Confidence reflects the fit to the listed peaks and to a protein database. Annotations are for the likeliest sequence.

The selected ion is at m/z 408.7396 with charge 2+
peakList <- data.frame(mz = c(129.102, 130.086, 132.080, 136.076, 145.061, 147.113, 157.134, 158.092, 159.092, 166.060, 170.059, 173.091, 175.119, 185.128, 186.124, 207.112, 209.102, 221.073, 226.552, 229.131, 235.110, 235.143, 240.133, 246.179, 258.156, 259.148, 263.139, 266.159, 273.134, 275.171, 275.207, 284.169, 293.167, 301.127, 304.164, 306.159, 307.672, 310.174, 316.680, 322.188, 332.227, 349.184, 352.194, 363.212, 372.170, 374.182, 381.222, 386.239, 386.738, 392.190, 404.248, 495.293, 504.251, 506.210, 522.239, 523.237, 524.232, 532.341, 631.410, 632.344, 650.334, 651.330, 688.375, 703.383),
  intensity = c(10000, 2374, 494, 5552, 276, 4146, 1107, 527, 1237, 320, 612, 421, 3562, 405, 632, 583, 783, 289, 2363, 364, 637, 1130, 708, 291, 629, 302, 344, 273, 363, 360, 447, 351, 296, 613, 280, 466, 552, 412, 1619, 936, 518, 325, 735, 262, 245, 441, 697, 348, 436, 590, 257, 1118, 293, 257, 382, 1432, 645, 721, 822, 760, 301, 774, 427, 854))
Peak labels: y1-H2O = 129.102, y1-NH3 = 130.086, imm(Y) = 136.076, y1 = 147.113, a2 = 157.134, b2 = 185.128, y2 = 275.207, y5++ = 316.680, b3 = 322.188, y3 = 332.227, internal YGK = 349.184, y6++ = 352.194, y4 = 495.293, y5 = 632.344, y6 = 703.383
Suggested sequence: LAHYGKK, probability 0.99
Formula: C38H61N11O9 | From protein: Dihydrolipoyl dehydrogenase (Ferpe_0825, H9UBP8) | Position in protein: 21-27 | Species: Fervidobacterium pennivorans

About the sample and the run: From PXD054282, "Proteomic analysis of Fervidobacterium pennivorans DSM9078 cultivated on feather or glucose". Origin (species): Fervidobacterium pennivorans DSM 9078. Experimental condition: strain: DSM 9078; genome: CP003260. Proteolysis was carried out with trypsin. The data come from Orbitrap Exploris 480.